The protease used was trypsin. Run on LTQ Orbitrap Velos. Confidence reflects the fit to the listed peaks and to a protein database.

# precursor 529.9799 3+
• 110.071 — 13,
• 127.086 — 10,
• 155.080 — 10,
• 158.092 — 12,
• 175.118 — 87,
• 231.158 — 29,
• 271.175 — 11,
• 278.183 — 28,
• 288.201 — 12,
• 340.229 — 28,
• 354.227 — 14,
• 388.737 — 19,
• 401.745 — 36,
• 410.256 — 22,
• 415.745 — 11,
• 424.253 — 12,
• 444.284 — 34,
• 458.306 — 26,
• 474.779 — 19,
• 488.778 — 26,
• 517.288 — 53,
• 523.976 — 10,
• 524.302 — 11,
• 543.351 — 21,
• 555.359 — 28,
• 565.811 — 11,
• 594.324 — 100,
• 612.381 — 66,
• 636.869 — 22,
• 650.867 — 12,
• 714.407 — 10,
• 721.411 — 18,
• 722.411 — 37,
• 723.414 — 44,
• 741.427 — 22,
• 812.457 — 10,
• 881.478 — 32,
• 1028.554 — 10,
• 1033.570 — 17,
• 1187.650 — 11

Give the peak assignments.
y1 175.118, y2 288.201, y4 458.306, y5 555.359, y5(2+) 278.183, y6 612.381, y7 741.427, y8 812.457, y9 881.478, y10 1028.554, b1(2+) 231.158, b3(2+) 354.227, b4(2+) 388.737, b5(2+) 424.253, b6(2+) 488.778, b7 1033.570, b7(2+) 517.288, b8(2+) 565.811, b9 1187.650, b9(2+) 594.324, b10(2+) 650.867, y1-17 158.092, y2-17 271.175, y7-18 723.414, b2-17 543.351, b5-17(2+) 415.745, parent-18(3+) 523.976, parent-17(3+) 524.302, int. GP-28 127.086, int. GP 155.080

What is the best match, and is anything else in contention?
(itraq8)-RVFS(-h2o)AEGPGLIR (good)